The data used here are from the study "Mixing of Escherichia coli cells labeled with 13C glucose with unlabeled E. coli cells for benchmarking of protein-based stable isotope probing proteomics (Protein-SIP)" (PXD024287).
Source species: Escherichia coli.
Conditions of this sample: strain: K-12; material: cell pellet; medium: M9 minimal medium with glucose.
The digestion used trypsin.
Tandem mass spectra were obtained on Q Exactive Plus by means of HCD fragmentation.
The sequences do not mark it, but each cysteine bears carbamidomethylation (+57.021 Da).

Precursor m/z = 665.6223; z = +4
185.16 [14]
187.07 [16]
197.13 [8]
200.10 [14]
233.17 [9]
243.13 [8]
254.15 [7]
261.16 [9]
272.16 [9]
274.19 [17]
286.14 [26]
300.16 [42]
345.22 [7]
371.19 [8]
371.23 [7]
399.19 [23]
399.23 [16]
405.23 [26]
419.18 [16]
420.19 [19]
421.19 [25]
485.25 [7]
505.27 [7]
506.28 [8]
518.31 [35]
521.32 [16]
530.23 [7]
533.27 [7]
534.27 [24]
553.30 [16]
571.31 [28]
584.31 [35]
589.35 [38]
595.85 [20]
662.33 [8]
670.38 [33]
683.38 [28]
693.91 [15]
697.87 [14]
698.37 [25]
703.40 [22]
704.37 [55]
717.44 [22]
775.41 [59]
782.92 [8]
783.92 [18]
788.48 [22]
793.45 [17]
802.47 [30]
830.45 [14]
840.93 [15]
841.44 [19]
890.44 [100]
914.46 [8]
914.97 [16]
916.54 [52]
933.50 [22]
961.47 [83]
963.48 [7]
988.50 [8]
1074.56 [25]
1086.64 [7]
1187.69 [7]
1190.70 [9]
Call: LGEVTAVPGRPIPVAQLADADALMVR, probability 0.99
Mods: none
Chemical formula: C117H199N33O35S
Calculated monoisotopic mass: 2658.4527 Da
Intensity explained: 57%
Backbone bonds with an ion: 16 of 25
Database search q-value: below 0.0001
Protein: Erythronate-4-phosphate dehydrogenase (pdxB, P05459)
Species: Escherichia coli
Labelled peaks: 187.07 [internal GE]; 197.13 [internal VP]; 200.10 [internal AQ]; 254.15 [internal VPG]; 272.16 [a3]; 274.19 [y2]; 286.14 [internal GEV]; 300.16 [b3]; 371.19 [internal LADA]; 371.23 [a4]; 399.23 [b4]; 405.23 [y3]; 518.31 [y4]; 521.32 [internal PGRPI]; 553.30 [b6-H2O]; 571.31 [b6]; 589.35 [y5]; 595.85 [b12²⁺]; 670.38 [b7]; 693.91 [b14²⁺]; 704.37 [y6]; 775.41 [y7]; 793.45 [b16²⁺]; 830.45 [y24³⁺]; 890.44 [y8]; 961.47 [y9]; 1074.56 [y10]; 1190.70 [b12]